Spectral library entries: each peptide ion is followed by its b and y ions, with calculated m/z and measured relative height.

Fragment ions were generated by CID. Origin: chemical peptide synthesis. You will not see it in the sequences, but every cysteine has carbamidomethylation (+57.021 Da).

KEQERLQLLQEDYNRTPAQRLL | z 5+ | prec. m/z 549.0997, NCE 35
201.1472: 1 y3++ / 224.4539: 1 b5+++ / 245.1860: 7 y2 / 258.1266: 3 b4++ / 258.1448: 3 b2
262.1486: 1 b6+++ / 265.1765: 1 y4++ / 304.8348: 1 b7+++ / 318.8663: 1 y8+++ / 336.1772: 1 b5++
342.5294: 3 b8+++ / 349.2214: 10 y6++ / 356.8806: 1 y9+++ / 380.2242: 24 b9+++ / 386.2034: 1 b3
392.7192: 1 b6++ / 399.7452: 1 y7++ / 401.2871: 3 y3 / 411.2350: 24 y10+++ / 422.9103: 37 b10+++
449.5774: 10 y11+++ / 456.7485: 20 b7++ / 477.7958: 11 y8++ / 492.5916: 17 y12+++ / 504.2668: 42 b12+++
513.2905: 68 b8++ / 515.2460: 3 b4 / 529.3456: 47 y4 / 534.8173: 43 y9++ / 535.2778: 56 y13+++
558.6213: 6 b13+++ / 569.8326: 85 b9++ / 572.9724: 2 y14+++ / 596.6356: 1 b14+++ / 600.3828: 4 y5
616.3489: 67 y10++ / 633.8619: 100 b10++ / 648.6693: 3 b15+++ / 653.3533: 6 y16+++ / 671.3471: 4 b5
673.8624: 78 y11++ / 682.3519: 21 b16+++ / 697.4355: 9 y6 / 698.3832: 25 b11++ / 714.7028: 1 b17+++
738.3818: 98 b18+++ / 738.3837: 98 y12++ / 743.0817: 1 y18+++ / 755.8966: 65 b12++ / 784.4312: 15 b6
798.4832: 1 y7 / 802.4130: 27 y13++ / 833.1017: 1 b20+++ / 837.4283: 2 b13++ / 858.9550: 1 y14++
894.4498: 1 b14++ / 912.4897: 1 b7 / 954.5844: 1 y8 / 972.5003: 1 b15++ / 979.5264: 1 y16++
1023.0242: 1 b16++ / 1025.5739: 1 b8 / 1138.6578: 1 b9

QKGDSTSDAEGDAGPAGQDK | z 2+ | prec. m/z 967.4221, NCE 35
314.1823: 1 b3 / 390.1983: 1 y3 / 429.2092: 3 b4 / 447.2198: 9 y4 / 510.2174: 1 b10++
516.2413: 1 b5 / 518.2569: 1 y5 / 558.2518: 1 y12++ / 596.2416: 1 b12++ / 615.3097: 11 y6
617.2889: 1 b6 / 631.7602: 1 b13++ / 659.2813: 1 y14++ / 660.2709: 1 b14++ / 672.3311: 21 y7
704.3210: 1 b7 / 708.7973: 1 b15++ / 743.3682: 100 y8 / 744.3159: 28 b16++ / 753.3212: 1 y16++
772.8266: 1 b17++ / 819.3479: 9 b8 / 839.3453: 6 y18++ / 858.3952: 5 y9 / 890.3850: 2 b9
903.3928: 4 y19++ / 915.4166: 43 y10 / 1019.4276: 7 b10 / 1044.4592: 13 y11 / 1076.4491: 2 b11
1115.4963: 53 y12 / 1191.4761: 19 b12 / 1230.5233: 7 y13 / 1262.5132: 3 b13 / 1317.5553: 11 y14
1319.5345: 2 b14 / 1416.5874: 1 b15 / 1418.6030: 5 y15 / 1487.6245: 2 b16 / 1505.6350: 24 y16
1544.6459: 1 b17 / 1620.6620: 1 y17 / 1672.7045: 1 b18 / 1677.6835: 10 y18 / 1787.7314: 1 b19

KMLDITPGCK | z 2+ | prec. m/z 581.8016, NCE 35
260.1427: 6 b2 / 301.1725: 1 b5++ / 307.1435: 4 y2 / 338.1783: 2 y6++ / 364.1649: 4 y3
373.2268: 9 b3 / 400.2227: 1 b7++ / 452.2339: 1 y8++ / 461.2177: 78 y4 / 488.2537: 34 b4
508.7488: 2 b9++ / 517.7541: 4 y9++ / 562.2654: 46 y5 / 601.3378: 21 b5 / 675.3494: 54 y6
702.3855: 38 b6 / 790.3763: 49 y7 / 799.4382: 1 b7 / 856.4597: 4 b8 / 903.4604: 94 y8
1016.4904: 13 b9 / 1034.5009: 100 y9

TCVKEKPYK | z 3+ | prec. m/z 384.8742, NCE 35
147.1128: 9 y1 / 204.1181: 4 y3++ / 245.1281: 2 b4++ / 262.0856: 18 b2 / 268.1656: 6 y4++
310.1761: 9 y2 / 361.1540: 12 b3 / 373.6969: 58 b6++ / 396.7343: 8 y6++ / 407.2289: 27 y3
422.2233: 11 b7++ / 446.2686: 100 y7++ / 489.2490: 10 b4 / 503.7549: 13 b8++ / 526.2839: 29 y8++
535.3239: 4 y4 / 618.2916: 2 b5 / 664.3665: 6 y5 / 746.3865: 3 b6 / 792.4614: 1 y6
843.4393: 1 b7